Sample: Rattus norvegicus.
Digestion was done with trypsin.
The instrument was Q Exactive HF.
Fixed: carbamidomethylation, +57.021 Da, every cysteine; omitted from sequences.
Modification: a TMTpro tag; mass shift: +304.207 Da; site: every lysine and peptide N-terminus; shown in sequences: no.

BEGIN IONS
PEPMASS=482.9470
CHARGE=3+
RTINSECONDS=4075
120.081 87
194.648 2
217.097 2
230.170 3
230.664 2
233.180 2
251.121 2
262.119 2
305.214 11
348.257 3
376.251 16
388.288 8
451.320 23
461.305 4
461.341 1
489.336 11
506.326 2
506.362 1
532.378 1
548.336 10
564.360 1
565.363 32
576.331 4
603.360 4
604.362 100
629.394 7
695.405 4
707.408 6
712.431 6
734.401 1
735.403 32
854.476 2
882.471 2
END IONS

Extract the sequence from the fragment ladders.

The precursor m/z of 482.9470 at charge 3+ translates to a neutral mass of 1445.819 Da.

y ladder from the C-terminus, baseline water + proton = 19.018:
y1 451.320: +432.302 = K(+304.21)
y2 565.363: +114.043 = N
y3 712.431: +147.068 = F
Whole peptide (MH+) minus the last y ion: 734.40 = a stretch of undetermined residues

b series (read from the N-terminus; start 1.007, a proton):
b1 376.251: +375.244 = A with the terminal +304.21
b2 489.336: +113.085 = L/I
b3 604.362: +115.026 = D
b4 735.403: +131.041 = M
b5 882.471: +147.068 = F
Step from the last b ion to MH+ less water: 546.34 = a gap that fits K(+304.21) + N (order open)

The matched peptide is AIDMFNK, calculated mass 1445.820 Da. The mass differences alone cannot distinguish L from I.

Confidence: very high, 99%
Annotation: {"b(3)": 604.362, "imm(F)": 120.081, "b(4)": 735.403, "y(2)": 565.363, "y(1)": 451.320, "b(1)": 376.251, "tag ion": 305.214, "b(2)": 489.336, "y(2)-NH3": 548.336, "y(3)": 712.431, "a(4)": 707.408, "y(3)-NH3": 695.405, "a(1)": 348.257, "b(5)": 882.471, "a(5)": 854.476, "internal FN": 262.119, "a(2)": 461.341}